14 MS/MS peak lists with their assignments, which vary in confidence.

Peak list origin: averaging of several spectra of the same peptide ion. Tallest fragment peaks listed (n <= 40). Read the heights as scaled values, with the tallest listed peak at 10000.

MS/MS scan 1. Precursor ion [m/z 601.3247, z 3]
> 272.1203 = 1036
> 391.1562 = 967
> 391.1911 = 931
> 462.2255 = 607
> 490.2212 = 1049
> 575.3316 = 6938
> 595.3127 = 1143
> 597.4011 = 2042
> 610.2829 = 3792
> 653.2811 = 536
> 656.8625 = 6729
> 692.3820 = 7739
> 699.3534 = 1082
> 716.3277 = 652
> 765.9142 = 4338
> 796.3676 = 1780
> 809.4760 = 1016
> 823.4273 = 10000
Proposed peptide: GVDFAYPSRPDVPILR (0.90)
Peak labels: 272.12: b(3), 462.23: a(5), 490.22: b(5), 575.33: y(10)++, 595.31: prec-H2O+++, 597.40: y(5), 653.28: b(6), 656.86: y(11)++, 692.38: y(12)++, 765.91: y(13)++, 809.48: y(7), 823.43: y(14)++

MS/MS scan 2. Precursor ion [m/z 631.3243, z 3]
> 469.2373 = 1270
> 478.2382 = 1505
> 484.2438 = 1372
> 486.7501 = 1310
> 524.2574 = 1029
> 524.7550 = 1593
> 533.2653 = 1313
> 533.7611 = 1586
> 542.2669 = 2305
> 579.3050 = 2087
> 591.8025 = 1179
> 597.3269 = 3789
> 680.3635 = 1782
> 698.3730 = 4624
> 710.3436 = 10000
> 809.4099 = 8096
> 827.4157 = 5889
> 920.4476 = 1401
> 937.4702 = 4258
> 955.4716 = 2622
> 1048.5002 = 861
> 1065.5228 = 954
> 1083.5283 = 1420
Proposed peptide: KPGSNLTEQQVMDFVAK (0.99)
Peak labels: 469.24: y(8)++, 478.24: b(9)++, 484.24: b(5), 524.26: y(9)-H2O++, 524.76: y(9)-NH3++, 533.27: y(9)++, 533.76: y(9)++ isotope, 542.27: b(10)++, 579.31: y(5), 591.80: b(11)++, 597.33: b(6), 680.36: b(7)-H2O, 698.37: b(7), 710.34: y(6), 809.41: y(7), 827.42: b(8), 920.45: y(8)-NH3, 937.47: y(8), 955.47: b(9), 1048.50: y(9)-NH3, 1065.52: y(9), 1083.53: b(10)

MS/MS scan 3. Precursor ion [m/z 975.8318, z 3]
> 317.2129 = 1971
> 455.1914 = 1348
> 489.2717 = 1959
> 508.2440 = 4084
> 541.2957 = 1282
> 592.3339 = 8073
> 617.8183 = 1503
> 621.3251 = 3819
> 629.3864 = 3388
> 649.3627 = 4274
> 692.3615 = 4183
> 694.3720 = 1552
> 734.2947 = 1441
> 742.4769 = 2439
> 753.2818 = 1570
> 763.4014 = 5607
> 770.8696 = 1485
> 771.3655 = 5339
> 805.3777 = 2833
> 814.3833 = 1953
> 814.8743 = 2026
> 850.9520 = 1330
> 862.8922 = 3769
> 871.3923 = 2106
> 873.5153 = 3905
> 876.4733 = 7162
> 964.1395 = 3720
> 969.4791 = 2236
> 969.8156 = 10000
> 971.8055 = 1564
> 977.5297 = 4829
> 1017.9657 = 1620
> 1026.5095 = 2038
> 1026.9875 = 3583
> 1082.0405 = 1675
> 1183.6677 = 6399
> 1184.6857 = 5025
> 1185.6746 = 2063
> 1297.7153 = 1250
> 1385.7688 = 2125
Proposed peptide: HGDVVIAAITSC(cam)TN(deam)TSNPNVMLGAALVAK (0.45); alternatively HGDVVIAAITSC(cam)TNTSN(deam)PNVMLGAALVAK (0.35); alternatively HGDVVIAAITSC(cam)TNTSNPN(deam)VMLGAALVAK (0.05)
Localization is not certain.
Peak labels (top candidate): 317.21: y(3), 489.27: b(10)++, 508.24: b(5), 592.33: y(12)++, 621.33: b(6), 629.39: y(7), 649.36: y(13)++, 692.36: b(7), 742.48: y(8), 763.40: b(8), 771.37: b(15)++, 814.87: b(16)++, 862.89: b(17)-H2O++, 873.52: y(9), 876.47: b(9), 969.82: prec-H2O+++, 977.53: b(10), 1017.97: b(20)-H2O++, 1026.99: b(20)++, 1082.04: y(21)++, 1183.67: y(12), 1184.69: y(12) isotope, 1185.67: y(12) 2nd isotope, 1297.72: y(13)

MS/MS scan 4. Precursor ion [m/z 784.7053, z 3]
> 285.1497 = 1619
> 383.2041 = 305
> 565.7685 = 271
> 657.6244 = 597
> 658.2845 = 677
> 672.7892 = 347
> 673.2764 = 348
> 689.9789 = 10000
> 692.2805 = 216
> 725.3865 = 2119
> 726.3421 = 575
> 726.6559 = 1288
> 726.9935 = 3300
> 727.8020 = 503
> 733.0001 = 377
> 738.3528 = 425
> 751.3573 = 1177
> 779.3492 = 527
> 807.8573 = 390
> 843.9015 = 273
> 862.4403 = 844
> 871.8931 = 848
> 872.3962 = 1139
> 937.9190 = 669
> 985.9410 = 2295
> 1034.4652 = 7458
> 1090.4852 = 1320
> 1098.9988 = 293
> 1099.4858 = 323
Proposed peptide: GVQPPMGAYGYTHMHPVPQER (0.90)
Peak labels: 285.15: b(3), 565.77: y(9)++, 689.98: y(18)+++, 725.39: y(6), 726.34: y(12)++, 738.35: b(8), 807.86: y(13)++, 862.44: y(7), 871.89: y(15)++, 872.40: y(15)++ isotope, 985.94: y(17)++, 1034.47: y(18)++

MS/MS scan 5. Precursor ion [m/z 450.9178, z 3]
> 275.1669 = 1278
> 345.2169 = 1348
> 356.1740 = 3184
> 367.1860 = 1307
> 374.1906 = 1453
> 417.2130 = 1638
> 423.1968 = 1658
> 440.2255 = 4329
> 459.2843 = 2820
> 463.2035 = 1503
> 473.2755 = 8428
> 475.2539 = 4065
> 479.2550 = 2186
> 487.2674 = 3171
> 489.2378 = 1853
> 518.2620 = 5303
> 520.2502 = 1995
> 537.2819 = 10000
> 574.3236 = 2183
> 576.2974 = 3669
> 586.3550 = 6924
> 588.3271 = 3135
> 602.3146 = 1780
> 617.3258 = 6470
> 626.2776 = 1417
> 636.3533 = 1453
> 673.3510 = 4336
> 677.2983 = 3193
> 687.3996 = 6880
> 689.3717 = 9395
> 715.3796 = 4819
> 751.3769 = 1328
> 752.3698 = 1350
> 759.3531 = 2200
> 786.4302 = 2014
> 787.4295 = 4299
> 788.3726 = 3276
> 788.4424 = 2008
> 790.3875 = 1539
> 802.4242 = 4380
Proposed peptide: HVHIIDVPGHAR (0.99)
Peak labels: 356.17: b(3)-H2O, 367.19: y(7)-H2O++, 374.19: b(3), 423.20: y(4)-NH3, 440.23: y(4), 459.28: a(4), 479.26: int HIID, 487.27: b(4), 520.25: y(5)-NH3, 537.28: y(5), 636.35: y(6), 715.38: b(6), 751.38: y(7)

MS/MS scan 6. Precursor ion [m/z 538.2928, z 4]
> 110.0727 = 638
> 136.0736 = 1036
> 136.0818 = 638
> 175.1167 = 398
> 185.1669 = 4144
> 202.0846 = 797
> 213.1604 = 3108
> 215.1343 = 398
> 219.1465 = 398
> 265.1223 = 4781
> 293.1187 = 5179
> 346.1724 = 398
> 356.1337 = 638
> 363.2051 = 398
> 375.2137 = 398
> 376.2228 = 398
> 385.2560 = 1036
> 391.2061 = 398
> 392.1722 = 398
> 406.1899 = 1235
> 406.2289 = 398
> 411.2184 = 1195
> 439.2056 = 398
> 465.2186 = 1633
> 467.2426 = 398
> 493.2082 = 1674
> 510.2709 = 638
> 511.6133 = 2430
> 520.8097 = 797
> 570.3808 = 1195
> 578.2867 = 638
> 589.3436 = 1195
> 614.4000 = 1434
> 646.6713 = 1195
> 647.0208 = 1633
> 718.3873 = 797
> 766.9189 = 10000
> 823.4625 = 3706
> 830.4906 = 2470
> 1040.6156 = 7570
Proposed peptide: IVYELPEEHPLSETKPLR (0.99)
Peak labels: 110.07: Imm-H, 136.07: Imm-Y, 175.12: y(1), 185.17: a(2), 213.16: b(2), 265.12: int YE-CO, 293.12: int YE, 376.22: b(3), 385.26: y(3), 493.21: int PEEH, 511.61: y(13)+++, 520.81: y(9)++, 589.34: y(10)++, 614.40: y(5), 646.67: y(16)+++, 718.39: y(12)++, 766.92: y(13)++, 823.46: y(14)++, 830.49: y(7), 1040.62: y(9)

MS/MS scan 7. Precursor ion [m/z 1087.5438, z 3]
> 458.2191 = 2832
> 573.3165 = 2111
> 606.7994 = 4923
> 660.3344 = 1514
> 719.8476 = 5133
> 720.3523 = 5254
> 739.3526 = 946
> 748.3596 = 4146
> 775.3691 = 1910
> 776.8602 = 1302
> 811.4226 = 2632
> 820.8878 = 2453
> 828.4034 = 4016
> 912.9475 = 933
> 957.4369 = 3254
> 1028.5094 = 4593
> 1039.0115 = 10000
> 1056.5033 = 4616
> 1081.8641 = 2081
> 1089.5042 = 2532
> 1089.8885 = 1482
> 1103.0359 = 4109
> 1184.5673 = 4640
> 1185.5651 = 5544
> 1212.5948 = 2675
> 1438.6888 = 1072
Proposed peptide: LESQPTTAEVQPLNLSGGPEPSPGVDSPITDK (0.90)
Peak labels: 458.22: b(4), 573.32: y(5), 606.80: y(12)++, 719.85: y(14)++, 720.35: y(14)++ isotope, 739.35: b(7)-H2O, 748.36: y(15)++, 775.37: y(7), 776.86: y(16)++, 828.40: b(8), 957.44: b(9), 1028.51: y(10), 1039.01: y(21)++, 1056.50: b(10), 1081.86: prec-NH3+++, 1103.04: y(22)++, 1184.57: b(11), 1185.57: b(11) isotope, 1212.59: y(12), 1438.69: y(14)

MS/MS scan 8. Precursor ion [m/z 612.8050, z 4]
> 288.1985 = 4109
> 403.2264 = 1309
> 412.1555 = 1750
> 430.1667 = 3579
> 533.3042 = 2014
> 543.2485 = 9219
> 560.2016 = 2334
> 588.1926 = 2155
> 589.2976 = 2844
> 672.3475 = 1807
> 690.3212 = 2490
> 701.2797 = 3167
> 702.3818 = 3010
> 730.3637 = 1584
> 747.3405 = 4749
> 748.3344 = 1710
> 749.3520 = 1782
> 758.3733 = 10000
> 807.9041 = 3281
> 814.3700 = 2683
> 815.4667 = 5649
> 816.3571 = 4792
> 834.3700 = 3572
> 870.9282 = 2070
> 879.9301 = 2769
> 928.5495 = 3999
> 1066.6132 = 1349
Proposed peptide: HEYLFGSVGDDYHLLIWDLR (0.99)
Peak labels: 288.20: y(2), 403.23: y(3), 412.16: b(3)-H2O, 430.17: b(3), 533.30: y(8)++, 543.25: b(4), 589.30: y(4), 672.35: y(10)++, 690.32: b(5), 702.38: y(5), 747.34: b(6), 748.33: b(6) isotope, 758.37: y(12)++, 807.90: y(13)++, 815.47: y(6), 816.36: b(7)-H2O, 834.37: b(7), 870.93: y(15)-H2O++, 879.93: y(15)++, 928.55: y(7)

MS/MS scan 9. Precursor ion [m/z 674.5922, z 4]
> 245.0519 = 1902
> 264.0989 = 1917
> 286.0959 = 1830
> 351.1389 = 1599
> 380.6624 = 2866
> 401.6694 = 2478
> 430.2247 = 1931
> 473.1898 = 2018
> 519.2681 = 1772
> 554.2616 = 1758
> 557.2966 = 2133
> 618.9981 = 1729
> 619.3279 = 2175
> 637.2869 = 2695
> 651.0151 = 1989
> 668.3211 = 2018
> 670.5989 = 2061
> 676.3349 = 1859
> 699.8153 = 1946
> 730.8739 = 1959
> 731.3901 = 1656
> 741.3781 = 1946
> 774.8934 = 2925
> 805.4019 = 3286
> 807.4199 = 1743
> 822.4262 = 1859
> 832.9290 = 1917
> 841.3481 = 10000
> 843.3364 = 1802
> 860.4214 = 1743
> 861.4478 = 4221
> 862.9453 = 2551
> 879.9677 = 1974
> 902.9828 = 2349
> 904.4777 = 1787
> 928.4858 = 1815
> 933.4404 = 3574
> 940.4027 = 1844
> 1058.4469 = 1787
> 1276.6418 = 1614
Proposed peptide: KVM(ox)FDM(ox)GPPISSELQVVSFHTVSK (0.60); alternatively something unlisted (0.40)
Peak labels: 557.30: y(10)-H2O++, 619.00: y(17)+++, 619.33: y(17)+++ isotope, 637.29: b(5), 730.87: y(13)++, 805.40: y(7), 822.43: y(15)-NH3++, 841.35: b(7), 904.48: y(8)

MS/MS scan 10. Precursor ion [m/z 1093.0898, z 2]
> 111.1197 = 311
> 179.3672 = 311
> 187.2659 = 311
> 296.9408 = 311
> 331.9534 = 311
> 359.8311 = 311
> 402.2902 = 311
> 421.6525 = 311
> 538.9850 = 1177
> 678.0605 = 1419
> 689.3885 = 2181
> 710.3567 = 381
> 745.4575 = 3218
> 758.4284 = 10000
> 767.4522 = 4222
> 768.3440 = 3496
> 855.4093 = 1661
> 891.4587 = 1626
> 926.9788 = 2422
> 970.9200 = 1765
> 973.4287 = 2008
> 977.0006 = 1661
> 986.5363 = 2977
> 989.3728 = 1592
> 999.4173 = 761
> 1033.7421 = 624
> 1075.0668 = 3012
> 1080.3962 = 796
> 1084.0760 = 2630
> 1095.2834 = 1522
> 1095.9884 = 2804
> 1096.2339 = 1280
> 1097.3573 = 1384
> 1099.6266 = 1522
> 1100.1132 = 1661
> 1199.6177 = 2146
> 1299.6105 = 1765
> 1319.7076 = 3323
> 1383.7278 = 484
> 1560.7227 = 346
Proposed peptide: IHRPGGAPTVPAGTDPATGVVSK (0.60); alternatively something unlisted (0.40)
Peak labels: 689.39: b(7), 758.43: y(8), 926.98: b(20)++, 986.54: b(10), 1084.08: prec-H2O++, 1199.62: y(13)

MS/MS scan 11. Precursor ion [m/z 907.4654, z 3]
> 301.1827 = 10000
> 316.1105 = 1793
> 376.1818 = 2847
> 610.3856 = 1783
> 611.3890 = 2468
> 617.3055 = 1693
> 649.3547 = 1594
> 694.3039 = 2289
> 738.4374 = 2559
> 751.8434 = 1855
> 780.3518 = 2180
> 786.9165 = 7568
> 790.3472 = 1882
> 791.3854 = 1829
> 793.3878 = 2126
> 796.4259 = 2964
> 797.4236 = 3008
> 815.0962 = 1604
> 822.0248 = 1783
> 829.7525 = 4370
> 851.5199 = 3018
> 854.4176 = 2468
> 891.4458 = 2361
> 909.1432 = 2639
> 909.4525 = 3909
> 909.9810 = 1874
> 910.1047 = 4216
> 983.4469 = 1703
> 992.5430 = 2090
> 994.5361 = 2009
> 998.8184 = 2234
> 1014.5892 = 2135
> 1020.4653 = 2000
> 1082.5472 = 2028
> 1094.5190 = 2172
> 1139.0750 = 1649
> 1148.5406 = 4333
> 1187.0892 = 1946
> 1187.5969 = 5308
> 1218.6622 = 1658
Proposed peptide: LFDLSSDLEQPEQGFYLQPIVPGK (0.90)
Peak labels: 301.18: y(3), 376.18: b(3), 610.39: y(6), 738.44: y(7), 786.92: y(14)++, 851.52: y(8), 891.45: b(8), 1014.59: y(9), 1020.47: b(9), 1148.54: b(10), 1218.66: y(11)

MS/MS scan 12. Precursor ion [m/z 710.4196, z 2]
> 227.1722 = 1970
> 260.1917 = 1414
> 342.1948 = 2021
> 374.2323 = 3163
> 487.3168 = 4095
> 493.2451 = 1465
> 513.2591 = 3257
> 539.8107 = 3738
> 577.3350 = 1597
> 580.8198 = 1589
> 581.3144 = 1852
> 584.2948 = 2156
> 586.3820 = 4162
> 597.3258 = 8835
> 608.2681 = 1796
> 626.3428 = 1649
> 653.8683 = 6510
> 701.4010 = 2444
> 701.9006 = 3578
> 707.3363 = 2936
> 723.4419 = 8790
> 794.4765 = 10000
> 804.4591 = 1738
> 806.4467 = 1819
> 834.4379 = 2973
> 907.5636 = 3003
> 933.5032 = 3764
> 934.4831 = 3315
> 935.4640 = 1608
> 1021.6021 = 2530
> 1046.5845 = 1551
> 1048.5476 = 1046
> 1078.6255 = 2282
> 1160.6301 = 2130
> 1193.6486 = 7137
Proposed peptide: IIDGNLAHVINIK (0.99)
Peak labels: 227.17: b(2), 260.19: y(2), 342.19: b(3), 374.23: y(3), 487.32: y(4), 513.26: b(5), 539.81: y(10)++, 580.82: b(11)++, 581.31: b(11)++ isotope, 586.38: y(5), 597.33: y(11)++, 626.34: b(6), 653.87: y(12)++, 701.40: prec-H2O++, 701.90: prec-NH3++, 723.44: y(6), 794.48: y(7), 806.45: a(8), 834.44: b(8), 907.56: y(8), 933.50: b(9), 1021.60: y(9), 1046.58: b(10), 1078.63: y(10), 1160.63: b(11), 1193.65: y(11)

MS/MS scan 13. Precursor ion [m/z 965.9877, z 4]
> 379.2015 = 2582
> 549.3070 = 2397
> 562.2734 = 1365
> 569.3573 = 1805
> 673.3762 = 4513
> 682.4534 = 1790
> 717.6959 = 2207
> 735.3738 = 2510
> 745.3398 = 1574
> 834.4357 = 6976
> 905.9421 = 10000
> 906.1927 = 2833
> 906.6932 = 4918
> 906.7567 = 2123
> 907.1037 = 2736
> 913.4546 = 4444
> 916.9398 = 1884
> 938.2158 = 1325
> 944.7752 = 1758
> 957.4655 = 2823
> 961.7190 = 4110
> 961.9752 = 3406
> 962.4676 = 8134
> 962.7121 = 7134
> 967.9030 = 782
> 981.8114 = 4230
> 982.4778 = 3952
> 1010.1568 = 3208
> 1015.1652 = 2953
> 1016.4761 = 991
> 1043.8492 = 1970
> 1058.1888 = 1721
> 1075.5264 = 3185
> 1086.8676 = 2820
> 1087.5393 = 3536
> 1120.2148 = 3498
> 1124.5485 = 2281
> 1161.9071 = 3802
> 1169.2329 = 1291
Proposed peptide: IQHGLDAVSAMPTNLYGPHDNFHPENSHVLPALIR (0.90)
Peak labels: 379.20: b(3), 549.31: b(5), 562.27: b(11)++, 569.36: y(5), 673.38: y(12)++, 682.45: y(6), 735.37: b(7), 834.44: b(8), 913.45: y(24)+++, 961.72: prec-NH3++++, 961.98: prec-NH3++++ isotope, 1075.53: y(19)++

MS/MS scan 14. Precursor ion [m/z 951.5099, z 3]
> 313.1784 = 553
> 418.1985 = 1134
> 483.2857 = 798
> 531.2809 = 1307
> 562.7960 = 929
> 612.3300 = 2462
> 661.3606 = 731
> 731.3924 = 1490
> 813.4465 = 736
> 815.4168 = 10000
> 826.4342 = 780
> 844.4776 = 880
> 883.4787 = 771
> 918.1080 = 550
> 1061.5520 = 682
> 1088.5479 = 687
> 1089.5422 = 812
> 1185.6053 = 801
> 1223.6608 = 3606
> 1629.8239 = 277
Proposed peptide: IAQAVSSRPDVVPPAYLDELSLLQDR (0.90)
Peak labels: 313.18: b(3), 418.20: y(3), 483.29: b(5), 531.28: y(4), 562.80: b(11)++, 612.33: b(12)++, 731.39: y(6), 813.45: b(8), 815.42: y(14)++, 826.43: b(16)++, 844.48: y(7), 1061.55: b(20)++, 1088.55: y(9), 1089.54: y(9) isotope, 1185.61: y(21)++, 1223.66: b(12), 1629.82: y(14)

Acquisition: The sample material stems from Zea mays. Frag. method: CID.